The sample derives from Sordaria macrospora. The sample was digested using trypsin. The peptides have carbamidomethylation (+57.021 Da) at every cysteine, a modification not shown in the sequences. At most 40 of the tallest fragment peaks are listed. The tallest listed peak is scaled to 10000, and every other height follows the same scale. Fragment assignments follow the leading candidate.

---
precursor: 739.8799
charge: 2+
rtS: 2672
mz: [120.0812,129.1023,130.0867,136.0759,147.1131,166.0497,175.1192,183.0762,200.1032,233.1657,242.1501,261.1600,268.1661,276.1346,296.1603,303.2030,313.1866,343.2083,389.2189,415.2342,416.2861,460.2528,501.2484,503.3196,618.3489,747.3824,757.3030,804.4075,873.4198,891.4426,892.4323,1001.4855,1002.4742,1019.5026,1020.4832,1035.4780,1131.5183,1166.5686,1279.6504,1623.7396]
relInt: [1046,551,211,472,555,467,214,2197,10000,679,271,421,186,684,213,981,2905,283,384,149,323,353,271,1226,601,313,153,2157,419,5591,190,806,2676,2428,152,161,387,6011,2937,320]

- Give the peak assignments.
  147.1131: y1; 303.2030: y3; 416.2861: y4; 503.3196: y5; 618.3489: y6; 747.3824: y7; 804.4075: y8; 891.4426: y9; 1019.5026: y10; 1166.5686: y11; 1279.6504: y12; 200.1032: b2; 313.1866: b3; 460.2528: b4; 129.1023: y1-18; 130.0867: y1-17; 1001.4855: y10-18; 1002.4742: y10-17; 501.2484: y10-18^2; 183.0762: b2-17; 296.1603: b3-17; 233.1657: internal-IF-28; 242.1501: internal-QI; 261.1600: internal-IF; 276.1346: internal-FQ; 389.2189: internal-QIF; 120.0812: F immonium

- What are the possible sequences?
    AQIFQSGEDSLGVK - firm